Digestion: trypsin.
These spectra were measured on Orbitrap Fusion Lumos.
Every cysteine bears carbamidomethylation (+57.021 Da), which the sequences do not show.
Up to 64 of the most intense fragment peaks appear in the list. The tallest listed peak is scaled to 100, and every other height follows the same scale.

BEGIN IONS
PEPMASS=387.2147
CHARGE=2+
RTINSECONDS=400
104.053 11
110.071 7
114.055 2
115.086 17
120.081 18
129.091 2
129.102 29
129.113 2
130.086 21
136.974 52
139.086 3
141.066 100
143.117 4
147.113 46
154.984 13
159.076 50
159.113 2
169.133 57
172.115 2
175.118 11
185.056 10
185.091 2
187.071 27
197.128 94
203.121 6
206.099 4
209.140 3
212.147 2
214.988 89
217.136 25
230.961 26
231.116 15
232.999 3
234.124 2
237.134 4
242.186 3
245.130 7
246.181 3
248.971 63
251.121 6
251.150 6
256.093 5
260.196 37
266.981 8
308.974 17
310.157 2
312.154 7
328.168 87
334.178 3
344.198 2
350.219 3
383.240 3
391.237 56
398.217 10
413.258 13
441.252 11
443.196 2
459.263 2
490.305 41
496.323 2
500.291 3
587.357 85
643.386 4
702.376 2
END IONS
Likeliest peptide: ADPVMIK, likely; else ADPVMLK, long shot
What each peak is, assuming the first: y(1) at 147.113, y(2) at 260.196, y(3) at 391.237, y(4) at 490.305, y(5) at 587.357, b(2) at 187.071, y(1)-18 at 129.102, y(1)-17 at 130.086, y(2)-18 at 242.186, a(2) at 159.076, internal-DPV at 312.154, internal-PVM at 328.168, internal-VMI at 344.198, internal-PVMI at 441.252, internal-DPVM at 443.196, imm M at 104.053